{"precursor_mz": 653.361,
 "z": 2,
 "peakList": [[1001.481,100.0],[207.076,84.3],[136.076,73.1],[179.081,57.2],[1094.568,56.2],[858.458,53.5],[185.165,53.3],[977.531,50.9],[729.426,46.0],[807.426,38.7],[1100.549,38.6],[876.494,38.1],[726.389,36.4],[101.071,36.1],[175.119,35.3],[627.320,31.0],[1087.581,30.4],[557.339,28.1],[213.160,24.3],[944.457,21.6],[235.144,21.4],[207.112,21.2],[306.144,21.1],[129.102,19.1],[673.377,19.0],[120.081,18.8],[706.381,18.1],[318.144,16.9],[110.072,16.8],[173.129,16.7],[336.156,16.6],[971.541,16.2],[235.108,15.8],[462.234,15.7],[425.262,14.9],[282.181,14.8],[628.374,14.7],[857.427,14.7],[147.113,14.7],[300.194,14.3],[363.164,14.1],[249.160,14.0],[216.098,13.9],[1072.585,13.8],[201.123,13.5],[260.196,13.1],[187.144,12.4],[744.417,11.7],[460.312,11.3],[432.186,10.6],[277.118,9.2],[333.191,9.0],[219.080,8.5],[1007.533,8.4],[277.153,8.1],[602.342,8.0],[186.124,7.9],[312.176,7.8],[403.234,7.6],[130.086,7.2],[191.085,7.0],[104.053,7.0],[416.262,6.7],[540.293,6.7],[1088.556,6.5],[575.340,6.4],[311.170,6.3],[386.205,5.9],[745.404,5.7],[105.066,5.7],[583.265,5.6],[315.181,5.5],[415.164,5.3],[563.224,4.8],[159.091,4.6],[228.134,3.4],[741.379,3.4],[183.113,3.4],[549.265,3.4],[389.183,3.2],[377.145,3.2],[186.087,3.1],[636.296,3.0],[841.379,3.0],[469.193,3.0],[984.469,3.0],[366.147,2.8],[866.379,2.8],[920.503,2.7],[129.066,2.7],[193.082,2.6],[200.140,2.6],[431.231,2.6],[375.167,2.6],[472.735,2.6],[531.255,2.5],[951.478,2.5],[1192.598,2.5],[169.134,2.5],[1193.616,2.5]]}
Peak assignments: y1 147.113; y2 260.196; y4 460.312; y5 575.340; y6 706.381; y7 807.426; y8 920.503; y9 977.531; b2 201.123; b4 386.205; y1-H2O 129.102; y1-NH3 130.086; y10-H2O 1087.581; y10-NH3 1088.556; b2-H2O 183.113; b3-H2O 311.170; a2 173.129; Q immonium 101.071; M immonium 104.053
Best candidate: LSQGLTMDSILK, probability 99%
Modifications: none
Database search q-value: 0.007
Observed mass: 1304.707 Da
Residues whose order the peaks leave open: L1-S2, S9-I10

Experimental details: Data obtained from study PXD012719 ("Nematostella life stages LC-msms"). The sample originates from Nematostella vectensis. The proteins had been digested by trypsin. The measurements were made on Q Exactive. Note that fragments of known charge are reported as if singly charged.